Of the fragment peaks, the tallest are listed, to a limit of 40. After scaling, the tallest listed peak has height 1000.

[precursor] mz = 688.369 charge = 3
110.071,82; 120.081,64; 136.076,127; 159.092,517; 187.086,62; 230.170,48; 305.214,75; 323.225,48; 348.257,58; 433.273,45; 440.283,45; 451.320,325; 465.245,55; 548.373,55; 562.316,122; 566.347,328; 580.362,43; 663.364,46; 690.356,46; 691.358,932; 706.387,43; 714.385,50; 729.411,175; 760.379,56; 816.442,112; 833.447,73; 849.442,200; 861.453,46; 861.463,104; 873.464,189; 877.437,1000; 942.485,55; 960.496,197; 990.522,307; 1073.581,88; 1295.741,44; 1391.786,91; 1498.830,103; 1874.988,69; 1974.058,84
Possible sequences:
#1 (+304.21)-GAEEWILSGSYDK(+304.21) | firm
Modifications: a TMTpro tag on the N-terminus and a TMTpro tag on K13 | Explained intensity: 78% | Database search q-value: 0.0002 | From protein: Ribosome biogenesis protein WDR12 (Wdr12, P61480) | Protein positions: 109-121 | Precursor neutral mass: 2062.085 Da | Order not shown by the fragments: G1-A2
Ions assigned: 877.437 b5 | 691.358 b4 | 159.092 imm W | 566.347 y2 | 451.320 y1 | 990.522 b6 | 849.442 a5 | 960.496 y6 | 873.464 y5 | 729.411 y3 | 136.076 imm Y | 562.316 b3 | 816.442 y4 | 1073.581 y7 | 305.214 intact tag | 942.485 y6-H2O | 663.364 a4 | 433.273 b2

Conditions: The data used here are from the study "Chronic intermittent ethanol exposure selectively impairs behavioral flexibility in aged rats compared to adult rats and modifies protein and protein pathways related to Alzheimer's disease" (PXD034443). The specimen is from Rattus norvegicus. Recorded for this sample: material: hippocampus; time: aged (70 weeks old at start); tmt mix: ethanol gavage and water gavage rats; fraction: 24. Enzymatic digestion was performed using trypsin. Acquisition instrument: Q Exactive HF.